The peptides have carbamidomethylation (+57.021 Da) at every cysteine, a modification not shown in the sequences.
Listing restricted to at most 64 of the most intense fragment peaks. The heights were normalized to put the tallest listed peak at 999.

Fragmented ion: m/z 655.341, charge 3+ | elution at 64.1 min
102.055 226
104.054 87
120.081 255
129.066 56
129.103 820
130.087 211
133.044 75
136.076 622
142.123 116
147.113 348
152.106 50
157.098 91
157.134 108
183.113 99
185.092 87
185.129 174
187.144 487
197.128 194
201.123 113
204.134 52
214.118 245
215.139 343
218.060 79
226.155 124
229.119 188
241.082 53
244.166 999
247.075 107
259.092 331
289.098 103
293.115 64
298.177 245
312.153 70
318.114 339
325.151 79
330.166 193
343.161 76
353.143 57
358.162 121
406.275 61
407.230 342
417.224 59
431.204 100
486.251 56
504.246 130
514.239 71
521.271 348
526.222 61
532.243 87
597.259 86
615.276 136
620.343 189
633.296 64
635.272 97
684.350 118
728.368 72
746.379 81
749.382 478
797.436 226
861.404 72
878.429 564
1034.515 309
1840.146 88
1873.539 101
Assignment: ITTIDMALAGVEEVNYPK
Estimated probability: 99%
Modifications: none
Molecular formula: C87H142N20O29S
Intensity explained: 81%
Cleavages seen: 10 of 17
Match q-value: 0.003
Source protein: Pyruvate ferredoxin/flavodoxin oxidoreductase (TPE_0803, S6A867)
Cleavage: one end was not made by the enzyme
Peak labels:
102.055 226 immonium E
104.054 87 immonium M
120.081 255 ?
129.066 56 internal AG
129.103 820 y1-H2O
130.087 211 y1-NH3
133.044 75 ?
136.076 622 immonium Y
142.123 116 ?
147.113 348 y1
152.106 50 ?
157.098 91 internal GV
157.134 108 internal AL-CO
183.113 99 ?
185.092 87 ?
185.129 174 internal AL
187.144 487 a2
197.128 194 b2-H2O
201.123 113 internal ID-CO
204.134 52 ?
214.118 245 internal VN
215.139 343 b2
218.060 79 ?
226.155 124 y2-H2O
229.119 188 internal ID
241.082 53 internal EE-H2O
244.166 999 y2
247.075 107 internal DM
259.092 331 internal EE
289.098 103 ?
293.115 64 ?
298.177 245 b3-H2O
312.153 70 internal TID-H2O
318.114 339 internal DMA
325.151 79 internal EVN-H2O
330.166 193 internal TID
343.161 76 internal EVN
353.143 57 ?
358.162 121 internal VEE
406.275 61 ?
407.230 342 y3
417.224 59 ?
431.204 100 y7-NH3++
486.251 56 ?
504.246 130 y4-NH3
514.239 71 ?
521.271 348 y4
526.222 61 ?
532.243 87 ?
597.259 86 ?
615.276 136 ?
620.343 189 y5
633.296 64 ?
635.272 97 ?
684.350 118 ?
728.368 72 b7-H2O
746.379 81 b7
749.382 478 y6
797.436 226 ?
861.404 72 y7-NH3
878.429 564 y7
1034.515 309 y9
1840.146 88 ?
1873.539 101 ?

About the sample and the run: Sample conditions: organism: Treponema pedis; material: cell pellet. The enzyme used for digestion was trypsin. The instrument in this experiment was Q Exactive.